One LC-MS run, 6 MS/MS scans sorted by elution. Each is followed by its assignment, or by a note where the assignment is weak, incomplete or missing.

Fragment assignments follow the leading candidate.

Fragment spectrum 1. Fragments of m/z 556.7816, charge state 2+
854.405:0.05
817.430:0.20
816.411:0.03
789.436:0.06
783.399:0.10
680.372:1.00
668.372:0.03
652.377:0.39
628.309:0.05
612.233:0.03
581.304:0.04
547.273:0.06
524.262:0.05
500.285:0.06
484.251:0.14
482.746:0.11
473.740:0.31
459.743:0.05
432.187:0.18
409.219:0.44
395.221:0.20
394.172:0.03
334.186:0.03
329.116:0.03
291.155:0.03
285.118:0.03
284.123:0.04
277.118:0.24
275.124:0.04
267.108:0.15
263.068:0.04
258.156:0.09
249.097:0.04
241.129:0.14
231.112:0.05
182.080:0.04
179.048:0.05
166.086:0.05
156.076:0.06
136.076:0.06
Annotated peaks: 166.09 y1 +F; 432.19 y3 +HE; 628.31 y5 +PV; 854.41 y7 +PE; 258.16 b2 +TR; 484.25 b4 +PE; 581.30 b5 +P; 291.16 b5(2+); 680.37 b6 +V; 817.43 b7 +H; 409.22 b7(2+); 473.74 b8(2+) +E; 277.12 y2-18; 241.13 b2-17; 652.38 a6; 789.44 a7; 547.27 prec-18(2+); 249.10 int. HE-18; 267.11 int. HE; 334.19 int. PVH
Putative IDs:
1. TRPEPVHEF selected as M+1, probability 0.99
Mods: none

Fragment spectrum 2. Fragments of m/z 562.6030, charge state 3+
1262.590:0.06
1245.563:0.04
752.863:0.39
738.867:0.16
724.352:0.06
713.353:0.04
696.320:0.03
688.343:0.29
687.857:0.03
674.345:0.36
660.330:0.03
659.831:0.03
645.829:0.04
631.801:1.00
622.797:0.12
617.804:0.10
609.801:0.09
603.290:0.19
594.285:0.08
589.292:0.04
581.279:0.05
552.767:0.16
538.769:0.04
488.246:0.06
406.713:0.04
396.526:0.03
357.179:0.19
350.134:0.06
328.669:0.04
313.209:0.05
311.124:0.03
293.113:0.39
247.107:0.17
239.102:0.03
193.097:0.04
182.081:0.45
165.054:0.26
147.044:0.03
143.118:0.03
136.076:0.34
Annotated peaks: 182.08 y1 +Y; 311.12 y2 +E; 313.21 b2 +RR; 713.35 b5 +PMD(cam); 357.18 b5(2+); 406.71 b6(2+) +V; 488.25 b7(2+) +Y; 552.77 b8(2+) +E; 603.29 b9(2+) +T; 1262.59 b10 +G; 631.80 b10(2+); 688.34 b11(2+) +I; 752.86 b12(2+) +E; 293.11 y2-18; 696.32 b5-17; 594.29 b9-18(2+); 1245.56 b10-17; 622.80 b10-18(2+); 136.08 imm. Y
Putative IDs:
1. RRPMD(cam)VYETGIEY, probability 0.35
2. RRPM(cam)DVYETGIEY, probability 0.25
3. none of these, probability 0.40

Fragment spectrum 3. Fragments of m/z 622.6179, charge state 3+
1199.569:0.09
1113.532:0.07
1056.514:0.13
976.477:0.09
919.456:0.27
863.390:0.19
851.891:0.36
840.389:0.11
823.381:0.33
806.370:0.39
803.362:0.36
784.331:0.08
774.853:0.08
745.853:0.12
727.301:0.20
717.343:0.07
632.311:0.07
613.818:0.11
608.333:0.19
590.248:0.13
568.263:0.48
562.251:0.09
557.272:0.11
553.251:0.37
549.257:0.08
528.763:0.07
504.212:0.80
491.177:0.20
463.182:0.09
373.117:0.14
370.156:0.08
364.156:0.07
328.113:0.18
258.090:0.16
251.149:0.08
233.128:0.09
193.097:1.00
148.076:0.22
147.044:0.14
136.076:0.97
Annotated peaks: 504.21 y4; 632.31 y5 +K; 806.37 y7 +SS; 919.46 y8 +I; 1113.53 y9 +H(cam); 557.27 y9(2+); 745.85 y12(2+) +DYV; 803.36 y13(2+) +D; 851.89 y14(2+) +P; 568.26 y14(3+); 491.18 b4; 233.13 a2; 463.18 a4; 258.09 int. PC(cam); 328.11 int. PDD; 373.12 int. PC(cam)D; 590.25 int. PDDYV; 784.33 int. PDDYVH(cam); 136.08 imm. Y
Putative IDs:
1. YPDDYVH(cam)ISSKPC(cam)DL, probability 0.60
2. none of these, probability 0.40

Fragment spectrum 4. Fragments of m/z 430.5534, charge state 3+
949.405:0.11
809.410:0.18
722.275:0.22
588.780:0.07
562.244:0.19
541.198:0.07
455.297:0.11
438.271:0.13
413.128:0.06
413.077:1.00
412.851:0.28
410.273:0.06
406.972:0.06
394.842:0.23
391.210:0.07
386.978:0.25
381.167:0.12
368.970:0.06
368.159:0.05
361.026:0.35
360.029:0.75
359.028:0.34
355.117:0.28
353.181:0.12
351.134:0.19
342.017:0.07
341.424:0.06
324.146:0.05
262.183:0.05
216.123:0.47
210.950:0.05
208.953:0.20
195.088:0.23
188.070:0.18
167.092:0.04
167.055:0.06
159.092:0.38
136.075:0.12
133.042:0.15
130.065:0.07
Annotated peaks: 368.16 y2 +WY; 562.24 y4 +GH; 722.28 y5 +C(cam); 949.41 y7 +NL; 588.78 y9(2+) +KV; 455.30 b4; 438.27 b4-17; 133.04 imm. C(cam); 136.08 imm. Y; 159.09 imm. W
Putative IDs:
1. IKVNLC(cam)GHWY, probability 0.98
Mods: carbamidomethylation on C6

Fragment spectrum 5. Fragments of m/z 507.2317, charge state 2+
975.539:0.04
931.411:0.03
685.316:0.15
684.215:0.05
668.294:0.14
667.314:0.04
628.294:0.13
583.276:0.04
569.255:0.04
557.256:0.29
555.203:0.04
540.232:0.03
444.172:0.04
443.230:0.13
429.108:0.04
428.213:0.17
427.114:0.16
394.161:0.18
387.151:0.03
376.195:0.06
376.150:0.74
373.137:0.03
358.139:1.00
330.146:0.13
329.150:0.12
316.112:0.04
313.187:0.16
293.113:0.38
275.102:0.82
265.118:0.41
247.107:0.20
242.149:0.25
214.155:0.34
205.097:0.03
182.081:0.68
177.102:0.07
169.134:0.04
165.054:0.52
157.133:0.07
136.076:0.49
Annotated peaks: 182.08 y1 +Y; 329.15 y2 +F; 242.15 b2 +(cam)-AL; 313.19 b3 +A; 428.21 b4 +D; 557.26 b5 +E; 628.29 b6 +A; 685.32 b7 +G; 214.16 a2; 316.11 int. ADE; 373.14 int. DEAG; 387.15 int. ADEA; 136.08 imm. Y
Putative IDs:
1. (cam)-ALADEAGFY, probability 0.70
2. none of these, probability 0.30

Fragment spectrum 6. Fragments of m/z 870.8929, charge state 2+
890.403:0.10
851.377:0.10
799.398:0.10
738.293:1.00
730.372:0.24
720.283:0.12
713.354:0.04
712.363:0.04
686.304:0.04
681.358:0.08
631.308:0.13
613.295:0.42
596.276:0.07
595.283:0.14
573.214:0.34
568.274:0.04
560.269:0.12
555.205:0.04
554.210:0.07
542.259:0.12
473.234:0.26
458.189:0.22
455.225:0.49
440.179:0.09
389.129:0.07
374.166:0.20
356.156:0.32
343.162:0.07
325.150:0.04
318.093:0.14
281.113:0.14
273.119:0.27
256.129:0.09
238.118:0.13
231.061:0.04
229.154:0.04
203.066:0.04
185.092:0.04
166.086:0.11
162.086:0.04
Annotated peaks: 166.09 y1 +F; 281.11 y2 +D; 554.21 y5 +ASD; 738.29 y7 +PS; 851.38 y8 +L; 273.12 b2 +(cam)-SQ; 374.17 b3 +T; 473.23 b4 +V; 560.27 b5 +S; 631.31 b6 +A; 730.37 b7 +V; 890.40 b8 +C(cam); 720.28 y7-18; 356.16 b3-18; 455.23 b4-18; 542.26 b5-18; 613.30 b6-18; 712.36 b7-18; 185.09 int. PS; 203.07 int. SD; 231.06 int. DD; 238.12 int. PSA-18; 256.13 int. PSA; 318.09 int. SDD; 343.16 int. PSAS; 389.13 int. ASDD; 458.19 int. PSASD; 573.21 int. PSASDD
Putative IDs:
1. (cam)-SQTVSAVC(cam)LPSASDDF, probability 0.75
2. none of these, probability 0.25

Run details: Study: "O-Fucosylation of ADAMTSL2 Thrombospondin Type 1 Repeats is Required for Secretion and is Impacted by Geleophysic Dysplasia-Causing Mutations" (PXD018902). organism=Mus musculus. Conditions of this sample: strain: HEK293T (expression host); material: purified recombinant ADAMTSL2-Myc-6xHis protein. Digested with chymotrypsin. The measurements used Q Exactive as the mass spectrometer and HCD for fragmentation.